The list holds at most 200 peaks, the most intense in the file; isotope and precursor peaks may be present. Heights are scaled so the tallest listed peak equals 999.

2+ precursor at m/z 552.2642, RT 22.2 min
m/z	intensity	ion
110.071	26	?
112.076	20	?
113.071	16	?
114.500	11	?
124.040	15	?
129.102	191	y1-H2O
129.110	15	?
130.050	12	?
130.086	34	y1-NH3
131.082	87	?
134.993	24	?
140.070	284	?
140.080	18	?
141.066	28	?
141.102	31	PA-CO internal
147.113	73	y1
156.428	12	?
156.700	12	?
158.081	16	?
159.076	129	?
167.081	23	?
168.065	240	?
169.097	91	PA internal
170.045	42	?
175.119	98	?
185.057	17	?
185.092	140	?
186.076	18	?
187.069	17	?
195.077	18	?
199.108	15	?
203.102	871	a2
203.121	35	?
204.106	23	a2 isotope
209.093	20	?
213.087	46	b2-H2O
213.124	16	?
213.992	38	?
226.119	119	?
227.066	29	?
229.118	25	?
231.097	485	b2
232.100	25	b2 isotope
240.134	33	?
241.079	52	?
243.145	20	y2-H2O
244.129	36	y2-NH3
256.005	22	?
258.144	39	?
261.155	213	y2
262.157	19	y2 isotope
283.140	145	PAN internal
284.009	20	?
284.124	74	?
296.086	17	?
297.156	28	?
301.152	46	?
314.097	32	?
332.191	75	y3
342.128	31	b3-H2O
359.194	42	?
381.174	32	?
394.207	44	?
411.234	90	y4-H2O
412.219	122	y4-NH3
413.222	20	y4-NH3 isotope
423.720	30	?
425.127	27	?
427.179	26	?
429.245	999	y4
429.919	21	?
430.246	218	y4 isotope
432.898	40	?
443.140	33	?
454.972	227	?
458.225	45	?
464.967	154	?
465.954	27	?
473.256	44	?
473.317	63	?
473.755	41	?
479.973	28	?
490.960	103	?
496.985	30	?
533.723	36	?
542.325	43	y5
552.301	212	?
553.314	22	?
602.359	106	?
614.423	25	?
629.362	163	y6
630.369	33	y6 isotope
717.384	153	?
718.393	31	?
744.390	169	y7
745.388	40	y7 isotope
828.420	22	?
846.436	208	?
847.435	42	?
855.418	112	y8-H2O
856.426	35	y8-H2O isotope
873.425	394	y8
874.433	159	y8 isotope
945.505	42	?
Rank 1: TEEDSLPANK - 0.99
Mods: none; Elemental formula: C45H74N12O20; Theoretical neutral mass: 1102.5142 Da; Mass error: -0.3 ppm; Share of listed intensity explained: 56%; Backbone bonds with an ion: 8 of 9; Protein: Mesoderm induction early response protein 2 (MIER2, Q8N344); Taxon: Homo sapiens; Order taken from the database: T1-E2

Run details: The sample comes from Homo sapiens. Fragmented using HCD.